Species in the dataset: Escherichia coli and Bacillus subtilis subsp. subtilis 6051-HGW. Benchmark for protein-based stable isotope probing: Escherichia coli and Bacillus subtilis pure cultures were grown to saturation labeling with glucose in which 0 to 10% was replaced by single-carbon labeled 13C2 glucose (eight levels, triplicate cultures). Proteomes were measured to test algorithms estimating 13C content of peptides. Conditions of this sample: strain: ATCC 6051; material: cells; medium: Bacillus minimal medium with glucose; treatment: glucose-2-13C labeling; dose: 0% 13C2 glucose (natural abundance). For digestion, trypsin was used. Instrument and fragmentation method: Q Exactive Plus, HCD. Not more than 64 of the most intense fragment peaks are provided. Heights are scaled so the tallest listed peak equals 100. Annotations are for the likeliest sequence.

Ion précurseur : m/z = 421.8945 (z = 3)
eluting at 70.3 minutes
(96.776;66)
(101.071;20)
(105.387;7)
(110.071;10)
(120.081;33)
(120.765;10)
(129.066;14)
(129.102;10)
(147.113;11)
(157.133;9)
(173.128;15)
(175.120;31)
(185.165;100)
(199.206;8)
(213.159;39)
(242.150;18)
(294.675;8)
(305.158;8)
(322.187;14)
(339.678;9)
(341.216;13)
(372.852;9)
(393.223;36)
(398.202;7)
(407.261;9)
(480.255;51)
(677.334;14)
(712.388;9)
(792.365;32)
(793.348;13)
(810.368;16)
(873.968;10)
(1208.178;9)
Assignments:
a2	101.07
imm(F)	120.08
b2	129.07
y1	175.12
int. IV-CO	185.17
int. IV	213.16
b3	242.15
y2-NH3	305.16
y2	322.19
b4	341.22
y3	393.22
y4	480.26
y6-H2O	677.33
y7-H2O	792.37
y7-NH3	793.35
y7	810.37
Putative IDs:
#1 GAIVIDNTSAFR (0.99)
Chemical formula: C55H90N16O18; Theoretical neutral mass: 1262.6619 Da; Mass error: -0.2 ppm; Matched intensity: 68%; From protein: Aspartate-semialdehyde dehydrogenase (asd, Q04797); Location: 90-101; Neutral mass: 1262.662 Da; Order not shown by the fragments: G1-A2, D6-T8